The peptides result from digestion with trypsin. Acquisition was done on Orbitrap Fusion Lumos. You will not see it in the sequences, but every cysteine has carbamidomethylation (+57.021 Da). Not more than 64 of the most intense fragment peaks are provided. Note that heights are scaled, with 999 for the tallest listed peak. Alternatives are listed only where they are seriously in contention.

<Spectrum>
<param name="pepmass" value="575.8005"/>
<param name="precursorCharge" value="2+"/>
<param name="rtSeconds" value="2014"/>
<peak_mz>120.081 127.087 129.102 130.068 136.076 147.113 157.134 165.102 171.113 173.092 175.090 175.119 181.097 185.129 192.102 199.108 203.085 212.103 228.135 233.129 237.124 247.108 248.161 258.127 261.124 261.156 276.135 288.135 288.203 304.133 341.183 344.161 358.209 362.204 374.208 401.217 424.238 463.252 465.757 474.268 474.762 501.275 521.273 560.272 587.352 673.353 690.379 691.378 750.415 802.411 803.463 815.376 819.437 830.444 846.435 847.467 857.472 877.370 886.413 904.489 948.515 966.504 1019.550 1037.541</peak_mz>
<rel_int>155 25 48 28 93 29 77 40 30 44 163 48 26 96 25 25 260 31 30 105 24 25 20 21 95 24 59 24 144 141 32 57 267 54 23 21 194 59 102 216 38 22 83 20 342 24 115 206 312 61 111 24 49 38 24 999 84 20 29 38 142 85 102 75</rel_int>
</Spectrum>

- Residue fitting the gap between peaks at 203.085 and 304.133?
  The gap comes to 101.048. The residue that fits is threonine (T), residue mass 101.048.

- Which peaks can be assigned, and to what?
  175.119 y1
288.203 y2
474.268 y4
587.352 y5
750.415 y6
847.467 y7
424.238 y7²⁺
948.515 y8
474.762 y8²⁺
1019.550 y9
203.085 b2
304.133 b3
830.444 y7-NH3
465.757 y8-H2O²⁺
501.275 y9-H2O²⁺
175.090 a2
276.135 a3
171.113 LG internal
173.092 AT internal
181.097 TP-H2O internal
199.108 TP internal
233.129 PY-CO internal
261.124 PY internal
374.208 PYL internal
560.272 PYLGE internal
673.353 PYLGEI internal
136.076 Imm-Y

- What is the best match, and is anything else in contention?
  MATPYLGEIR - 99%
Apparently also in the isolation window: IAFQGLYPNK [z=2] - y1 147.113, b2 185.129, y2 261.156, y3 358.209, y4 521.273, y6 691.378, y7 819.437, y8 966.504, y9 1037.541